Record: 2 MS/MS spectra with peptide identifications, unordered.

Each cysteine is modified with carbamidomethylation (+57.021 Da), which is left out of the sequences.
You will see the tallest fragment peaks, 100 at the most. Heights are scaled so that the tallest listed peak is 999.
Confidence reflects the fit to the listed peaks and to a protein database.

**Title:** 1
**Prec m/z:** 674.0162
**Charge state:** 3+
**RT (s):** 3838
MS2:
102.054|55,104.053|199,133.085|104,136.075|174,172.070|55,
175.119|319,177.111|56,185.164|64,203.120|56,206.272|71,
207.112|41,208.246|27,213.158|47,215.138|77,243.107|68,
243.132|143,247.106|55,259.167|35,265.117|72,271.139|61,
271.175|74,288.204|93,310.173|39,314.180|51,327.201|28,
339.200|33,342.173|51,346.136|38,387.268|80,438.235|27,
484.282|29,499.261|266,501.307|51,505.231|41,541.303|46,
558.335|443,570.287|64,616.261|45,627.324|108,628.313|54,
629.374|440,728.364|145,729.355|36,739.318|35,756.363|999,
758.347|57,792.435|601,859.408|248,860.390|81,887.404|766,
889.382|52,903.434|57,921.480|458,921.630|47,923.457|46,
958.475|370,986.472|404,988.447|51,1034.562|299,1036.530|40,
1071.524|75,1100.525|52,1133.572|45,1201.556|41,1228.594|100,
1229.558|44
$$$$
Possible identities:
  RNIDAGEMVIEYAGNVIR | 99%
Molecular formula: C86H142N26O28S; Precursor mass error: +3.0 ppm; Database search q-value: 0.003; Source protein: Histone-lysine N-methyltransferase 2A (KMT2A, Q03164); Neutral mass: 2019.027 Da
Fragment annotation:
  102.054 Imm-E
  104.053 Imm-M
  136.075 Imm-Y
  172.070 int. GN
  175.119 y1
  185.164 int. VI-CO
  213.158 int. VI
  215.138 int. IE-CO
  243.107 int. AGN
  243.132 int. IE
  271.139 int. GNV
  271.175 y2-NH3
  288.204 y2
  327.201 int. NVI
  387.268 y3
  484.282 y4-NH3
  499.261 b4
  541.303 y5-NH3
  558.335 y5
  627.324 b6
  629.374 y6
  728.364 a7
  756.363 b7
  792.435 y7
  859.408 a8
  887.404 b8
  921.480 y8
  923.457 b17 2+
  958.475 a9
  986.472 b9
  1034.562 y9
  1228.594 b11

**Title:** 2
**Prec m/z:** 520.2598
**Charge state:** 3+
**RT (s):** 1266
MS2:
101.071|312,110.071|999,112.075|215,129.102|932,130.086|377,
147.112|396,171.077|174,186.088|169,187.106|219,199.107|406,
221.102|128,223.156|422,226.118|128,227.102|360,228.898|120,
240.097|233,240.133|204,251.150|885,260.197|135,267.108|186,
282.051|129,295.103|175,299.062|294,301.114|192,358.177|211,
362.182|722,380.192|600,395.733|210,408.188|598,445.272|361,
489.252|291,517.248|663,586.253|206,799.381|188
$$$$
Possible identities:
  HLEHPEQQDGQLK | 95%
Molecular formula: C66H103N21O23; Precursor mass error: +2.6 ppm; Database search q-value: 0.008; Source protein: Involucrin (IVL, P07476); Neutral mass: 1557.758 Da
Fragment annotation:
  101.071 Imm-Q
  110.071 Imm-H
  129.102 y1-H2O
  130.086 y1-NH3
  147.112 y1
  186.088 int. GQ
  199.107 int. PE-CO
  223.156 a2
  227.102 int. PE
  251.150 b2
  260.197 y2
  267.108 int. EH
  301.114 int. QDG
  362.182 b3-H2O
  380.192 b3
  445.272 y4
  489.252 a4
  517.248 b4
  586.253 b10 2+
  799.381 y7-NH3

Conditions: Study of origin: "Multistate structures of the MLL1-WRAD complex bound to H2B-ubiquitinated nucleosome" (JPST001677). Taxon: Homo sapiens. Reconstituted MLL1-WRAD bound to H2B-ubiquitinated nucleosomes crosslinked with BS3, digested, analysed by LC-MS/MS on an LTQ Orbitrap Elite. Sample conditions: material: reconstituted MLL1-WRAD complex bound to H2B-ubiquitinated nucleosome; treatment: BS3 crosslinking. The sample was digested using trypsin. The spectra were recorded on LTQ Orbitrap Elite.